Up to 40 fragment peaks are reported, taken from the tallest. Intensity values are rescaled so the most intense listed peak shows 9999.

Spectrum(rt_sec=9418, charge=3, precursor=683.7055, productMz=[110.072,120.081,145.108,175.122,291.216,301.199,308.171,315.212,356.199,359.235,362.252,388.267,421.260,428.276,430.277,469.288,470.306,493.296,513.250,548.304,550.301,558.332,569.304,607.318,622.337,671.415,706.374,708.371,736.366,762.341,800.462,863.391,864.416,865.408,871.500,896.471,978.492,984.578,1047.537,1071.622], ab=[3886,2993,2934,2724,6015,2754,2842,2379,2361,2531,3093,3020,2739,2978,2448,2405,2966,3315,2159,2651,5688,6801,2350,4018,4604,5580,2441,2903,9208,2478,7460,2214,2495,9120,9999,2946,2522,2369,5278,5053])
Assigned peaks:
175.122 y1
359.235 y3
430.277 y4
558.332 y5
671.415 y6
800.462 y7
871.500 y8
984.578 y9
1071.622 y10
308.171 b1
421.260 b2
550.301 b3
607.318 b4
736.366 b5
865.408 b6
978.492 b7
708.371 a5
145.108 whole tag
Top candidate: (itraq4)-YLEGEEISIAELQAALR, very strong, 99%
Formula: C88[13C]3H149N22[15N]O30
Calculated monoisotopic mass: 2048.0912 Da
Bond coverage: 15 of 16
Source protein: Elongation factor G (fusA, B5ELX6)
Protein positions: 237-253
Species: Acidithiobacillus ferrooxidans
Measured neutral mass: 2048.095 Da
Order not shown by the fragments: A15-L16

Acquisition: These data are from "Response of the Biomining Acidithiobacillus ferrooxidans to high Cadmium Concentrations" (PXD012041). The sample material stems from Acidithiobacillus ferrooxidans ATCC 53993. Digestion of the proteins employed trypsin. Source instrument: TripleTOF 5600.